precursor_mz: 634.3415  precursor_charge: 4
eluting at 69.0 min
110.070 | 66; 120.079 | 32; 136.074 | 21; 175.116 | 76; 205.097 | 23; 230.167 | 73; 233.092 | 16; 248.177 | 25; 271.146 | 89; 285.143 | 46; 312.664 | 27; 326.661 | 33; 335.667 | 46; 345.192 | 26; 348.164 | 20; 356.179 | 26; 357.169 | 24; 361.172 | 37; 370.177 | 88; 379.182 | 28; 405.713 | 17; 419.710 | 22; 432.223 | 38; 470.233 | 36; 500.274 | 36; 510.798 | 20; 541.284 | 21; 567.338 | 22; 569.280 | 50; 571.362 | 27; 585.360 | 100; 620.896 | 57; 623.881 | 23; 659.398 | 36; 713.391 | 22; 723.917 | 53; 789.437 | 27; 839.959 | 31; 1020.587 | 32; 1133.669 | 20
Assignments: imm H 110.070, imm Y 136.074, y1 175.116, internal-TM-28 205.097, intact tag 230.167, internal-TM 233.092, b3(2+) 285.143, b4-18(2+) 326.661, b4(2+) 335.667, b1 345.192, b5-18(2+) 370.177, b5(2+) 379.182, b6-18(2+) 419.710, b2 432.223, b7-18(2+) 470.233, y4 500.274, y6(2+) 510.798, a3 541.284, y7(2+) 567.338, b3 569.280, y8(2+) 623.881, y9(2+) 659.398, y10(2+) 723.917, y11(2+) 789.437, y12(2+) 839.959, y6 1020.587, y7 1133.669
Sequence: [TMT6plex]-DSHTSVTMEALLYK[TMT6plex]PIDR (0.99)
Modified residues: a TMT 6/10/11-plex tag on the N-terminus and a TMT 6/10/11-plex tag on K14
Molecular formula: C106[13C]8H186N26[15N]2O34S
Calculated mass: 2533.3616 Da
Error: -9.7 ppm
Bond coverage: 14 of 17
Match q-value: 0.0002
Source protein: Active breakpoint cluster region-related protein (Abr, Q5SSL4)
Location: 225-242
Observed mass: 2533.337 Da
Order not shown by the fragments: Y13-K14, P15-D17

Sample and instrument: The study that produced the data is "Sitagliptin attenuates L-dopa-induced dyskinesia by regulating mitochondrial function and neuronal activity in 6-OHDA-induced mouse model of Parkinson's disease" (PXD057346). The sample is from Mus musculus. Sample details: run type: fraction series; material: striatum; mixed conditions: vehicle + L-dopa and sitagliptin + L-dopa; fraction: fraction 07. Proteins were digested with trypsin. Precursors were fragmented using HCD; instrument: Orbitrap Exploris 240.